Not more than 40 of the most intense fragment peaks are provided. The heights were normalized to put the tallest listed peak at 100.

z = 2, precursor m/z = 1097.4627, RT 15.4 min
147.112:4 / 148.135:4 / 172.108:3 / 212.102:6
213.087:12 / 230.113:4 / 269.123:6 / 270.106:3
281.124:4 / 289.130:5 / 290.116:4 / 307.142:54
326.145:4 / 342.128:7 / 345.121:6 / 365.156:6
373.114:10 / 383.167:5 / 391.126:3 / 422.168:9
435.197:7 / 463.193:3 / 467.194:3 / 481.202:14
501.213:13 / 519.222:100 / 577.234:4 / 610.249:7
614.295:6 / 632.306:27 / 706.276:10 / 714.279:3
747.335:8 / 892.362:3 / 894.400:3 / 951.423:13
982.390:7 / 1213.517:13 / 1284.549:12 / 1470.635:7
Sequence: GGPGGGPDEWADFGFDLPDC(cam)K
Reliability: confident
Modifications: carbamidomethylation on C20
Monoisotopic mass: 2192.9109 Da
Backbone bonds with an ion: 15 of 20
Measured neutral mass: 2192.911 Da
Peak identities:
m/z 147.112: y1
m/z 212.102: b3
m/z 213.087: PD internal
m/z 269.123: b4
m/z 270.106: GPD internal
m/z 289.130: y2-H2O
m/z 290.116: y2-NH3
m/z 307.142: y2
m/z 326.145: b5
m/z 342.128: PDE internal
m/z 365.156: b6-H2O
m/z 373.114: PDC(cam) internal
m/z 383.167: b6
m/z 422.168: y3
m/z 467.194: DFGF internal
m/z 481.202: PGGGPD internal
m/z 501.213: y4-H2O
m/z 519.222: y4
m/z 577.234: b8-H2O
m/z 614.295: y5-H2O
m/z 632.306: y5
m/z 706.276: b9-H2O
m/z 747.335: y6
m/z 892.362: b10-H2O
m/z 894.400: y7
m/z 951.423: y8
m/z 1213.517: y10
m/z 1284.549: y11
m/z 1470.635: y12

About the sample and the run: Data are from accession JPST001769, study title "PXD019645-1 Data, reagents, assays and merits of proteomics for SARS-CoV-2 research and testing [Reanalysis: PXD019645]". Digest: trypsin. Mass spectrometer used: Orbitrap Fusion Lumos.